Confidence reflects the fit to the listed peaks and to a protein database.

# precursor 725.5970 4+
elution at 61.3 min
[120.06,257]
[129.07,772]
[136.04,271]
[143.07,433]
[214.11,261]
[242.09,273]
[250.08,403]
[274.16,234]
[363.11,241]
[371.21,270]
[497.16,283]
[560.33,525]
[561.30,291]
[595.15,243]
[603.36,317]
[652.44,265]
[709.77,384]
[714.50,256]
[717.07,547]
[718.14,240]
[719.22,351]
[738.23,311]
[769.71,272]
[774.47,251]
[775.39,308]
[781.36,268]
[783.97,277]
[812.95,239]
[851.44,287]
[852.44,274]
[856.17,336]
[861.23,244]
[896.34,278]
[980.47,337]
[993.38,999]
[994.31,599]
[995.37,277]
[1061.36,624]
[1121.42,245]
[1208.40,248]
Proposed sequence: C[Carbamidomethyl]KDDEM[Oxidation]SH[Carbamidomethyl]LYTLIVKPDNTYEVR (confidence 25%) / C[Carbamidomethyl]KDDE[Carbamidomethyl]M[Oxidation]SHLYTLIVKPDNTYEVR (confidence 15%) / C[Carbamidomethyl]KDD[Carbamidomethyl]EM[Oxidation]SHLYTLIVKPDNTYEVR (confidence 15%) / C[Carbamidomethyl]KD[Carbamidomethyl]DEM[Oxidation]SHLYTLIVKPDNTYEVR (confidence 15%)
The doubt is over which residue is modified.
Precursor neutral mass: 2898.359 Da
Peak labels (best match): 993.38 y8; 994.31 y8 isotope; 856.17 y14++; 497.16 y8++; 896.34 y7; 783.97 b12++; 136.04 immonium Y; 781.36 y6; 774.47 y13++; 1121.42 y9; 595.15 b9++; 274.16 y2

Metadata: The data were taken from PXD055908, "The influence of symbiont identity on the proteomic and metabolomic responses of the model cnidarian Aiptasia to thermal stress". Taxon: Exaiptasia diaphana. Sample conditions: material: host tissue fraction (symbionts removed). The peptides come from proteins digested with trypsin. MS instrument: Orbitrap Fusion Lumos | fragmentation: HCD. Fragments were measured at unit resolution, so match them within 0.5 m/z.